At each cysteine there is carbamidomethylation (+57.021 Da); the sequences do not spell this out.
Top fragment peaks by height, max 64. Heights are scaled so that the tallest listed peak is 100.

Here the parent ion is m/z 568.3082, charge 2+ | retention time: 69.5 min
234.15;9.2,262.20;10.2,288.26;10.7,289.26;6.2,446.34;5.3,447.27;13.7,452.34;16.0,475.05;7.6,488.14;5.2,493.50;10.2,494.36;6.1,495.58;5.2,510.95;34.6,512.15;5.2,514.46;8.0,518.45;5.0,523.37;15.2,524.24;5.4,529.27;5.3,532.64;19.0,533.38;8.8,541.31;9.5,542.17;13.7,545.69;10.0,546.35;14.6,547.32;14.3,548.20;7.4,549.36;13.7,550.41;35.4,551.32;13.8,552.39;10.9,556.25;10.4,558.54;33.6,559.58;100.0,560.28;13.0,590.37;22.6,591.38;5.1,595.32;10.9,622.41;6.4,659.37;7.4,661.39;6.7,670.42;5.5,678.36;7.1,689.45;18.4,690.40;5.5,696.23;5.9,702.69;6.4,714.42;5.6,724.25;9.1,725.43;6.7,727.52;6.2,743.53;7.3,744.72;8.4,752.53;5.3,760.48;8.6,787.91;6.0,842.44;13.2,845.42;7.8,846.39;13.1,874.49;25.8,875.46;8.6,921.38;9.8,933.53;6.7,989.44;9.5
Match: NFNAVGSLVSK [near certain, 99%]
Modifications: none; Elemental formula: C50H82N14O16; Calculated mass: 1134.6033 Da; Mass error: -1.3 ppm; Bonds covered: 7 of 10; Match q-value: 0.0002
Fragment annotation:
446.34 → y4
533.38 → y5
590.37 → y6
689.45 → y7
760.48 → y8
874.49 → y9
262.20 → b2
447.27 → b4
546.35 → b5
690.40 → b7
989.44 → b10
743.53 → y8-NH3
529.27 → b5-NH3
234.15 → y2 or a2
559.58 → precursor-H2O++
591.38 → y6 isotope
875.46 → y9 isotope

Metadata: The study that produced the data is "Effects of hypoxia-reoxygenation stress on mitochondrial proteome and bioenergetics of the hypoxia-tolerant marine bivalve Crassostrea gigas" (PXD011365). The sample was obtained from Magallana gigas. Sample conditions: material: gill mitochondria; extract: phosphoprotein-enriched mitochondrial proteins. enzyme=trypsin. Spectra were acquired by CID fragmentation. MS2 resolution: low (0.5 m/z tolerance).